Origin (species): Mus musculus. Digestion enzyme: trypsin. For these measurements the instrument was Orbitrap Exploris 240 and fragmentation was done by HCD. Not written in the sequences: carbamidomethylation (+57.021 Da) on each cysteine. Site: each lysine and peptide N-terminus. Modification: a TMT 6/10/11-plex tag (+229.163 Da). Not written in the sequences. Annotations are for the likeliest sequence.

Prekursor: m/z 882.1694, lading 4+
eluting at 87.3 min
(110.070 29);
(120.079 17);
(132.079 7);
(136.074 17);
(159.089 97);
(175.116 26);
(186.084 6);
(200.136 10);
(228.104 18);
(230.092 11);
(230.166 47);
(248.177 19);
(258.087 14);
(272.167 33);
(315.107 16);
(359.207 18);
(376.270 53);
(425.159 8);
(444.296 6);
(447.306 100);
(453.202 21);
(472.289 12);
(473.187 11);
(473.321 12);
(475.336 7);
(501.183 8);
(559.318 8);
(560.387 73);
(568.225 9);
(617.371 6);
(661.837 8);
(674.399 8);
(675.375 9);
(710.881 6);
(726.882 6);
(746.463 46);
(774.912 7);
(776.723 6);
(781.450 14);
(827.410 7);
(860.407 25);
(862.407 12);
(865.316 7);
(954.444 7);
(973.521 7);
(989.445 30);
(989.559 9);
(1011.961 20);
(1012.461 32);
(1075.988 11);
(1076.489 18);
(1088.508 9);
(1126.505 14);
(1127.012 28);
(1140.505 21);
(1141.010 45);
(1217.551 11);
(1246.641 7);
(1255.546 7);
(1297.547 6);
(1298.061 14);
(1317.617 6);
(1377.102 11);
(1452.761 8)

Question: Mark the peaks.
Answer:
- y(1) +K, 376.270
- y(2) +A, 447.306
- y(3) +L, 560.387
- y(4) +W, 746.463
- y(6) +GW, 989.559
- y(8) +PC, 1246.641
- b(1) +E, 359.207
- b(2) +I, 472.289
- b(3) +S, 559.318
- b(6) +EGD, 860.407
- b(7) +E, 989.445
- b(8) +V, 1088.508
- b(9) +E, 1217.551
- b(15)²⁺, 954.444
- b(16)²⁺ +D, 1011.961
- b(17)²⁺ +Q, 1075.988
- b(18)²⁺ +E, 1140.505
- b(21)²⁺ +PCG, 1297.547
- a(2), 444.296
- internal AN, 186.084
- internal PC-CO, 230.092
- internal PC, 258.087
- internal PCG, 315.107
- internal PCGW, 501.183
- imm. Y, 136.074
- imm. W, 159.089
- whole tag, 230.166
- b(16)²⁺ M+1, 1012.461
- b(17)²⁺ M+1, 1076.489
- b(18)²⁺ M+1, 1141.010

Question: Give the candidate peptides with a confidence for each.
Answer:
1) EISEGDEVEVYSRANDQEPCGWWLAK, 99%

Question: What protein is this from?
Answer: RNA-binding protein FXR1 (Fxr1, Q61584), residues 58 to 83.

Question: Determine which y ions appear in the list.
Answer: y1, y2, y3, y4, y6 and y8.

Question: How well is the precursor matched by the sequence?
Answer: theoretical_mz=882.1804; error=-12.4 ppm.